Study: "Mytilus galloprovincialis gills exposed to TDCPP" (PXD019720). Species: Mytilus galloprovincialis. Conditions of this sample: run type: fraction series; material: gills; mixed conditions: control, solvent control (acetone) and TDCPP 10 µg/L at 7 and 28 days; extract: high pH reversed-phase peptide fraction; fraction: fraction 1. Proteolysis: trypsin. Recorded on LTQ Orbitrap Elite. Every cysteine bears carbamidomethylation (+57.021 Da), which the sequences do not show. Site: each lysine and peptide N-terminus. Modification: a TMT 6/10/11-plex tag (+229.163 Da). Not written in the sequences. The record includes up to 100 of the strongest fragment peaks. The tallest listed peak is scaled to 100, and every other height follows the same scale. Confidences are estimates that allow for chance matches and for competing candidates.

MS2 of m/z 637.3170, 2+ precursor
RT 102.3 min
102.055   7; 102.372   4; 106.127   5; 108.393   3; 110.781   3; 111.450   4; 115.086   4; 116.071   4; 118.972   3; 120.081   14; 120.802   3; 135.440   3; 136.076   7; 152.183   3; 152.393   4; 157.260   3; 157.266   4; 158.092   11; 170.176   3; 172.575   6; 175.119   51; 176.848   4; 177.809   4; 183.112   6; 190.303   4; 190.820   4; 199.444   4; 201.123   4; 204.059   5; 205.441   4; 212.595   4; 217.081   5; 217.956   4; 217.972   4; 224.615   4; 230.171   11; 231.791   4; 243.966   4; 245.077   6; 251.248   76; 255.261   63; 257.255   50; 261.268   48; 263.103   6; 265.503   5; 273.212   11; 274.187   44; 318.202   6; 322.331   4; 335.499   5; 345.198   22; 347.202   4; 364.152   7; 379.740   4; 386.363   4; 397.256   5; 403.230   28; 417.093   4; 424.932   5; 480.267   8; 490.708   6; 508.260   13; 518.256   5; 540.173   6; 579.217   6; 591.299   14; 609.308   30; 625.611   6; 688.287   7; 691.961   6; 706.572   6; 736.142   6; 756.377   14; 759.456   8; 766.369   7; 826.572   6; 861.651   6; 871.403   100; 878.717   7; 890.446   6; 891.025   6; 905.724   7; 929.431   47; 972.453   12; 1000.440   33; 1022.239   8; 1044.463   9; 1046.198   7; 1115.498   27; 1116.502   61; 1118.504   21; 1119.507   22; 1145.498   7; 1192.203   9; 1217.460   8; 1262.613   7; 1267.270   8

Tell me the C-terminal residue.
Arginine, i.e. R.

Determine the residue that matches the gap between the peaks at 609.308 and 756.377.
A gap of 147.069 fits phenylalanine (F), residue mass 147.068.

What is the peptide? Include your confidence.
DYTFDEVR (confidence 99%)

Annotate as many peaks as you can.
b5	871.403
y1	175.119
y7	929.431
y2	274.187
b6	1000.440
b3	609.308
y3	403.230
b1	345.198
b4	756.377
b3-H2O	591.299
Imm-F	120.081
b2	508.260
a6	972.453
y1-NH3	158.092
intact tag	230.171
a2	480.267
TFD internal	364.152
y6	766.369
Imm-E	102.055
Imm-Y	136.076
y4	518.256

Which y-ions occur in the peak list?
y1, y2, y3, y4, y6 and y7.

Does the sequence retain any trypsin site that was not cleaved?
There are none.

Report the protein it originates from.
Elongation factor 1 alpha-like protein (MGAL_10B005980, A0A8B6H473), residues 567 to 574.

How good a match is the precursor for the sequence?
Calculated m/z: 637.3167; error: +0.4 ppm.